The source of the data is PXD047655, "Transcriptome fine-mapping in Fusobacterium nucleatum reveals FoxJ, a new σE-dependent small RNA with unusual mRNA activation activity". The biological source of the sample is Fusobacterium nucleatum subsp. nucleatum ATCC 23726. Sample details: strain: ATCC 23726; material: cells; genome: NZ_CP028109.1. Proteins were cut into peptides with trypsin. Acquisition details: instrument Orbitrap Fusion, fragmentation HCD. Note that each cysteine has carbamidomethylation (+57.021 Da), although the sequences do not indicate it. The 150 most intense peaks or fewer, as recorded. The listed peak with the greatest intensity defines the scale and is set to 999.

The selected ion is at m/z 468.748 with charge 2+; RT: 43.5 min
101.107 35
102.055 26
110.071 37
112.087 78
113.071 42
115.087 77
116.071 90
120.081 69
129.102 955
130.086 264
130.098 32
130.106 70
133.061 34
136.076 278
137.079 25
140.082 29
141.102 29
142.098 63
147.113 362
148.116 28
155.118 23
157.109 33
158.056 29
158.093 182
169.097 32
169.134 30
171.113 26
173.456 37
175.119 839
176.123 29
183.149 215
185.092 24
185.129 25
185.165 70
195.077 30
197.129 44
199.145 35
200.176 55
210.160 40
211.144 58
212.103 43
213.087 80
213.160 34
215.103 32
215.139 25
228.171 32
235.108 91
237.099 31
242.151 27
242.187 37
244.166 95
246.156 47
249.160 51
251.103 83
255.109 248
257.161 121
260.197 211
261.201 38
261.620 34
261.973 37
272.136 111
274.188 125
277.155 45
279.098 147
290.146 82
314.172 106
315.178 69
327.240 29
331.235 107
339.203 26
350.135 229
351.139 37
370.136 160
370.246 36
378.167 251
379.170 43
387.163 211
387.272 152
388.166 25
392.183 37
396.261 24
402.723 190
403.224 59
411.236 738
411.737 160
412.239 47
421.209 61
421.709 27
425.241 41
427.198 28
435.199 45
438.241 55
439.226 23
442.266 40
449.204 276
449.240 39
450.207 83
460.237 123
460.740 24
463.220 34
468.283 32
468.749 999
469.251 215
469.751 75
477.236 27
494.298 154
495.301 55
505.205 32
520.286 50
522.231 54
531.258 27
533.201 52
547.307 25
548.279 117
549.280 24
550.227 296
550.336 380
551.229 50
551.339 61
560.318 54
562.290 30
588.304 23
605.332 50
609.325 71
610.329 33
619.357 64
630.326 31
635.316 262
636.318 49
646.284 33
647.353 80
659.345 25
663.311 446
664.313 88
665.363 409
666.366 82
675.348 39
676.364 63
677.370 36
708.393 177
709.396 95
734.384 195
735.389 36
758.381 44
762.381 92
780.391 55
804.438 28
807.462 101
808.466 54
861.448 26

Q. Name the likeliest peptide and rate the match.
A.
1. DRDYLVR	99%

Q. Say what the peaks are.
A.
175.119	y1+
274.188	y2+
387.272	y3+
550.336	y4+
665.363	y5+
411.236	y6++
272.136	b2+
387.163	b3+
550.227	b4+
663.311	b5+
762.381	b6+
157.109	y1-H2O+
158.093	y1-NH3+
257.161	y2-NH3+
370.246	y3-NH3+
647.353	y5-H2O+
804.438	y6-NH3+
402.723	y6-NH3++
255.109	b2-NH3+
370.136	b3-NH3+
533.201	b4-NH3+
646.284	b5-NH3+
522.231	a4+
635.316	a5+
734.384	a6+
460.237	prec-NH3++
468.749	prec++
185.165	internal LV-CO
213.160	internal LV
249.160	internal YL-CO
251.103	internal DY-CO
277.155	internal YL
279.098	internal DY
392.183	internal DYL
435.199	internal RDY
112.087	imm. R-NH3
136.076	imm. Y
137.079	imm. Y isotope
176.123	y1+ isotope
388.166	b3+ isotope
403.224	y6-NH3++ isotope
411.737	y6++ isotope
412.239	y6++ 2nd isotope
460.740	prec-NH3++ isotope
469.251	prec++ isotope
469.751	prec++ 2nd isotope
551.229	b4+ isotope
551.339	y4+ isotope
636.318	a5+ isotope
664.313	b5+ isotope
666.366	y5+ isotope
735.389	a6+ isotope
Apparently also in the isolation window: KVVDYAIK (2+, m/z 468.28): y1+ 147.113, b2+ 228.171, y2+ 260.197, b3+ 327.240, y3+ 331.235, b4+ 442.266, y4+ 494.298, b5+ 605.332, y5+ 609.325, b6+ 676.364, y6+ 708.393, y7+ 807.462